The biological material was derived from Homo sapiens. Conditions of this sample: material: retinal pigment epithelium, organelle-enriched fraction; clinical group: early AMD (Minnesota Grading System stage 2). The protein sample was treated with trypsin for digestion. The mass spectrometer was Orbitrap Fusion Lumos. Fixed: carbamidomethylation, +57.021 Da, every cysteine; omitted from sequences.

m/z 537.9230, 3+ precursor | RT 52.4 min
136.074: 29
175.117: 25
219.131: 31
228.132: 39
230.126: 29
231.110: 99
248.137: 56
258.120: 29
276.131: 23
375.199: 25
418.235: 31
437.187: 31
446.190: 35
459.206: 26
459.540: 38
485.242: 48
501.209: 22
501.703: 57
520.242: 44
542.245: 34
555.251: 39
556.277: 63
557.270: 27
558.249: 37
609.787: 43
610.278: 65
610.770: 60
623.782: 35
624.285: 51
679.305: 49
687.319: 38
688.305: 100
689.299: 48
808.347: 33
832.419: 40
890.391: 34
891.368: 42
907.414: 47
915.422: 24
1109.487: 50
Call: QFVQAMVEHGHELS, near certain, 99%
PTMs: none; Precursor mass error: -2.5 ppm; Intensity explained: 58%; Cleavages seen: 8 of 13; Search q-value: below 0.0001; Protein match: Phospholipase ABHD3 (ABHD3, Q8WU67); Organism: Homo sapiens
Ions assigned:
219.13 → y_2
542.25 → y_5
679.31 → y_6
808.35 → y_7
907.41 → y_8
1109.49 → y_10
555.25 → y_10²⁺
276.13 → b_2
375.20 → b_3
610.28 → y_11-H2O²⁺
610.77 → y_11-NH3²⁺
258.12 → b_2-H2O
485.24 → b_4-H2O
556.28 → b_5-H2O
557.27 → b_5-NH3
687.32 → b_6-H2O
688.31 → b_6-NH3
915.42 → b_8-H2O
623.78 → b_11-H2O²⁺
248.14 → a_2
228.13 → int(VQ)
624.29 → b_11-H2O²⁺ M+1